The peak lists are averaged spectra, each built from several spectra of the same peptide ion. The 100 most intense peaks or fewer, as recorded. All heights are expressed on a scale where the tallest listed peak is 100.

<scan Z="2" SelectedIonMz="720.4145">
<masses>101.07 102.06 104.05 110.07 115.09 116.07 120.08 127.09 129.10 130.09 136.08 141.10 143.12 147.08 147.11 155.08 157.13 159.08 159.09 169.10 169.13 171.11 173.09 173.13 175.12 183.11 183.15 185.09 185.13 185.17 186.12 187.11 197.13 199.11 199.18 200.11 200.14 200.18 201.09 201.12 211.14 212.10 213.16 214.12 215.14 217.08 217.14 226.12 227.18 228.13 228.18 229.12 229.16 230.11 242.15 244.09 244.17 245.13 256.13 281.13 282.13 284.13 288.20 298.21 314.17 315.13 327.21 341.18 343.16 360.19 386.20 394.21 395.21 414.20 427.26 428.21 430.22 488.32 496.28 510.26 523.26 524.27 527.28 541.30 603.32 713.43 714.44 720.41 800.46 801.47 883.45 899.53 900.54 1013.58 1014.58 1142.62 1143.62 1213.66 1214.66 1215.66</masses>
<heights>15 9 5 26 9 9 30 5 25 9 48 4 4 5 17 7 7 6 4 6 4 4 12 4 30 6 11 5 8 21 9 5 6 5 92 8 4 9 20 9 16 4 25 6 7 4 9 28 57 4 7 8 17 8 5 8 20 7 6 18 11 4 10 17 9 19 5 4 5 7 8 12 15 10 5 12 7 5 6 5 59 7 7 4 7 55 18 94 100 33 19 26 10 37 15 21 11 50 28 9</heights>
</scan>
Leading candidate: LIAENVSPQSLLR
Probability correct: 99%
Theoretical neutral mass: 1438.8144 Da
Interpreted peaks:
- Q immonium, 101.07
- E immonium, 102.06
- y(1), 175.12
- a(2), 199.18
- a(2) iso1, 200.18
- b(2), 227.18
- b(2) iso1, 228.18
- y(2), 288.20
- b(3), 298.21
- int(IAE), 314.17
- int(AEN), 315.13
- int(ENV), 343.16
- int(AENV), 414.20
- b(4), 427.26
- int(IAEN), 428.21
- y(4), 488.32
- b(5)-NH3, 524.27
- b(5), 541.30
- y(6), 713.43
- y(6) iso1, 714.44
- prec++, 720.41
- y(7), 800.46
- y(7) iso1, 801.47
- y(8), 899.53
- y(8) iso1, 900.54
- y(9), 1013.58
- y(9) iso1, 1014.58
- y(10), 1142.62
- y(10) iso1, 1143.62
- y(11), 1213.66
- y(11) iso1, 1214.66
- y(11) iso2, 1215.66

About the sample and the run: The biological source of the sample is Escherichia coli. Fragment ions were generated by HCD.